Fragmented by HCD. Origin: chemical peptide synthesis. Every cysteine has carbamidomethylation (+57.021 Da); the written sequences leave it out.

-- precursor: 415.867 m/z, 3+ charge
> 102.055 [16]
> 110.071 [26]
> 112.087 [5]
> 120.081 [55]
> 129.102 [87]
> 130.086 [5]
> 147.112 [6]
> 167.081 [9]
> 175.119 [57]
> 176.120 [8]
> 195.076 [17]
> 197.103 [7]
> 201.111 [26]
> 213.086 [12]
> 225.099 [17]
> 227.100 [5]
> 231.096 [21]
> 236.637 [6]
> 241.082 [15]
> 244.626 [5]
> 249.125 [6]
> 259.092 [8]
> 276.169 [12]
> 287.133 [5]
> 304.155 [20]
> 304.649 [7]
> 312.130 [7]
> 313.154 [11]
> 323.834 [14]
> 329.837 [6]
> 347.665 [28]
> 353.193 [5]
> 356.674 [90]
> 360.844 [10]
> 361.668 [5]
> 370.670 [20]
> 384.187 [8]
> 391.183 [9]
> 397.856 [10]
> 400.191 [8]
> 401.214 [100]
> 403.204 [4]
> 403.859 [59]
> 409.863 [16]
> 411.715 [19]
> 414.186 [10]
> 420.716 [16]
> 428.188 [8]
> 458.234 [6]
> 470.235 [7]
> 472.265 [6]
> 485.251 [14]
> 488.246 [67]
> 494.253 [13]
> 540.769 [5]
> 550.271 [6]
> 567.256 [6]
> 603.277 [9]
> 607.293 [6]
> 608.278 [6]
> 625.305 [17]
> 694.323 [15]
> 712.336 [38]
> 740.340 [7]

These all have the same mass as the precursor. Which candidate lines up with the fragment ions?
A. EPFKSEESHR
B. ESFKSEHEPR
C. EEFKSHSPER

EEFKSHSPER, listed as C.

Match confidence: high
Identified fragments: 175.12 y1, 401.21 y3, 201.11 y3++, 488.25 y4, 244.63 y4++, 625.31 y5, 313.15 y5++, 712.34 y6, 356.67 y6++, 420.72 y7++, 494.25 y8++, 329.84 y8+++, 259.09 b2, 287.13 y2-NH3, 384.19 y3-NH3, 470.24 y4-H2O, 607.29 y5-H2O, 608.28 y5-NH3, 694.32 y6-H2O, 347.67 y6-H2O++, 411.72 y7-H2O++, 485.25 y8-H2O++, 241.08 b2-H2O, 603.28 b5-H2O, 740.34 b6-H2O, 370.67 b6-H2O++, 414.19 b7-H2O++, 102.06 a1, 231.10 a2, 409.86 precursor-H2O+++, 197.10 int(SH-CO), 225.10 int(SH), 227.10 int(PE), 276.17 int(FK), 312.13 int(SHS), 353.19 int(KSH), 110.07 H immonium, 112.09 R-NH3 immonium, 120.08 F immonium